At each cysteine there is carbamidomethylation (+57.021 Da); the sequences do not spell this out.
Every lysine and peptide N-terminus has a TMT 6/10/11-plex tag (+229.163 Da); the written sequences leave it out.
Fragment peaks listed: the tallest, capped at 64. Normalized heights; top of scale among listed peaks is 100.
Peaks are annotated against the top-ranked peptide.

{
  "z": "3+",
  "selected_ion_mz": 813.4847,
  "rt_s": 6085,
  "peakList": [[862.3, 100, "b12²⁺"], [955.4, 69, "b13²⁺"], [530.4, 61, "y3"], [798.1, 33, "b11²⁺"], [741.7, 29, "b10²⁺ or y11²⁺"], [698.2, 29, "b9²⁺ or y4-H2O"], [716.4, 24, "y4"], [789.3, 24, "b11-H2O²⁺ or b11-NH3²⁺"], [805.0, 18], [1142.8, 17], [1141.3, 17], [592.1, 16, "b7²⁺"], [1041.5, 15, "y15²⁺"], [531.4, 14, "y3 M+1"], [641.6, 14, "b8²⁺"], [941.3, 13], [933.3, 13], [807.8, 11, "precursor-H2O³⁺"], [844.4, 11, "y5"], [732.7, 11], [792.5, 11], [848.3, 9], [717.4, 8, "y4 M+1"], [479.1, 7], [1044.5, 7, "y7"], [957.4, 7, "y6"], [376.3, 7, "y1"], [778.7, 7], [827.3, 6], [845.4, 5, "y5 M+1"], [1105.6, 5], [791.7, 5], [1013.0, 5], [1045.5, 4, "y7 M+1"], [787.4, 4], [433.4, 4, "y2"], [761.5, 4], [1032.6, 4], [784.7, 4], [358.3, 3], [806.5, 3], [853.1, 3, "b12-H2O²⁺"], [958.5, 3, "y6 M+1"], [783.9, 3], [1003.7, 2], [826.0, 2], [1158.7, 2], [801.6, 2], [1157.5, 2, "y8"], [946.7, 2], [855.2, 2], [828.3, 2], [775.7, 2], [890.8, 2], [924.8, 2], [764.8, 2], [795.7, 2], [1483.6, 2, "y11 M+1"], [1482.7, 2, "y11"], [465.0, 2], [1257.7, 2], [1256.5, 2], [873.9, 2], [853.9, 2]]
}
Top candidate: QGPSKPEVLSIQWPGK, probability 99%
Formula: C104[13C]12H187N24[15N]3O29; Precursor mass error: +0.9 ppm; Explained intensity: 71%; Cleavages seen: 11 of 15; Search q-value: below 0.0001; Organism: Mus musculus; Order not fixed by the main ion series: G2-K5, P6-E7

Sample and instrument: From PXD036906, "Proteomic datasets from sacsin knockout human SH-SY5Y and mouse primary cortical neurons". The biological material was derived from Mus musculus. Proteins were cut into peptides with trypsin. Fragmented by CID. Expect fragment mass errors of up to 0.5 m/z.